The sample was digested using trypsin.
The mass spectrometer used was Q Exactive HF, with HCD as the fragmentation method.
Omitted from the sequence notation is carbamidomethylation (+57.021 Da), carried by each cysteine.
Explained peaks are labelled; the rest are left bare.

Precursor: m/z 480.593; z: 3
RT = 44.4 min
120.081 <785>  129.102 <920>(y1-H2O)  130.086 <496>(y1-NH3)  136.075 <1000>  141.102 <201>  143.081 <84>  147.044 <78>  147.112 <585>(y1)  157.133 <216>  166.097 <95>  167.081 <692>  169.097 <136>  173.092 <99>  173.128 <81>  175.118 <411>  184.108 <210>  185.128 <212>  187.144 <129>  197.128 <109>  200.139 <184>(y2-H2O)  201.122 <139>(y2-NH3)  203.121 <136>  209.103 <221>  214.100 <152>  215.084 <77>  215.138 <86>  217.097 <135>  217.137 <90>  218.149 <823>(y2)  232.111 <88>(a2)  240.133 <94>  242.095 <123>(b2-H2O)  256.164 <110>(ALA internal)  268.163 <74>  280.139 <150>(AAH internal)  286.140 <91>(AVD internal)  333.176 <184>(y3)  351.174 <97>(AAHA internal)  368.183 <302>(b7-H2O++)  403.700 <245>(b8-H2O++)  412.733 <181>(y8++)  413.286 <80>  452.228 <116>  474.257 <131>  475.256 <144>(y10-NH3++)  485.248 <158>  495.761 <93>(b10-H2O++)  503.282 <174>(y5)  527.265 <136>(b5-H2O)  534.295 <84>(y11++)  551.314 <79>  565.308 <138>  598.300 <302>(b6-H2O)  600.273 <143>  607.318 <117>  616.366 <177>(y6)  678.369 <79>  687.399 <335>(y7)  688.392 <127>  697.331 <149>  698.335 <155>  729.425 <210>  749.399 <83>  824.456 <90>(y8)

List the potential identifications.
QMLTAAHALAVDAK - high

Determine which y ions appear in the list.
y1, y2, y3, y5, y6, y7, y8 and y11.

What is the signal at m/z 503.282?
The peak at m/z 503.282 is assigned to y5, which represents the last 5 residues (AVDAK), charge 1+.

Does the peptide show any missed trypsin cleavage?
There are none.